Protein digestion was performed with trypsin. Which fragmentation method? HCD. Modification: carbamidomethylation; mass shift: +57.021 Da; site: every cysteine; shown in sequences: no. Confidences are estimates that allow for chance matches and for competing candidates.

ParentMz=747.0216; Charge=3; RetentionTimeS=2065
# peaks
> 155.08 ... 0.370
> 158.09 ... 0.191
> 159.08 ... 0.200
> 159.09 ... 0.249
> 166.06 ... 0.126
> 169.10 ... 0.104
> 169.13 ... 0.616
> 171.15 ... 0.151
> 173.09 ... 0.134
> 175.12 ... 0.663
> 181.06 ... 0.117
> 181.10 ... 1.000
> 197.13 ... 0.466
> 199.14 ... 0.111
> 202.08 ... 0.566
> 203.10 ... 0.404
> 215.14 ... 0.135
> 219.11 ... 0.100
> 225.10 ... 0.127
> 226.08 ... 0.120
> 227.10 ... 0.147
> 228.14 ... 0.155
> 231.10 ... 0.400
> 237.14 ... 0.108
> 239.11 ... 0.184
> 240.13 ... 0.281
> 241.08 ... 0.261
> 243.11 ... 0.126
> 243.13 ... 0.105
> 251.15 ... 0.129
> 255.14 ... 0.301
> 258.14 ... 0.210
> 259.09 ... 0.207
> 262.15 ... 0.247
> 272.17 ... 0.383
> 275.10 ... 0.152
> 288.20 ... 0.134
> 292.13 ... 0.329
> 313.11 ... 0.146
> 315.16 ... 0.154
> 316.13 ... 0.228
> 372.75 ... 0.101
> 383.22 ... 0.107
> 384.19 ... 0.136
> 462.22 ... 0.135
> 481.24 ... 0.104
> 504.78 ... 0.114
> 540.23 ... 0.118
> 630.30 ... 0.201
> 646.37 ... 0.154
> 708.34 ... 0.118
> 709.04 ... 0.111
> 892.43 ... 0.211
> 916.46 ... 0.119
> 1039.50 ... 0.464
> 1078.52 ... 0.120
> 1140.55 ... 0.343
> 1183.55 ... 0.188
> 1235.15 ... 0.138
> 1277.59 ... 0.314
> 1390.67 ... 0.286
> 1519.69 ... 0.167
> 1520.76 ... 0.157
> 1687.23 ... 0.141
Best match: YQNSNIEIHTFNQSQYPR
Match probability: 90%
Lower-ranked matches: none close
Elemental formula: C98H143N29O32
Bonds covered: 7 of 17
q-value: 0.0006
Neutral mass: 2238.043 Da
Stretches of unproven order: Y1-Q2, N3-I8, N12-Y16
Marked peaks: 158.09 (y1-NH3); 175.12 (y1); 255.14 (y2-NH3); 272.17 (y2); 275.10 (b2-NH3); 292.13 (b2); 315.16 (internal SNI); 316.13 (internal NSN); 481.24 (internal EIHT); 630.30 (y10-H2O²⁺); 892.43 (y7); 1039.50 (y8); 1140.55 (y9); 1183.55 (b10-NH3); 1277.59 (y10)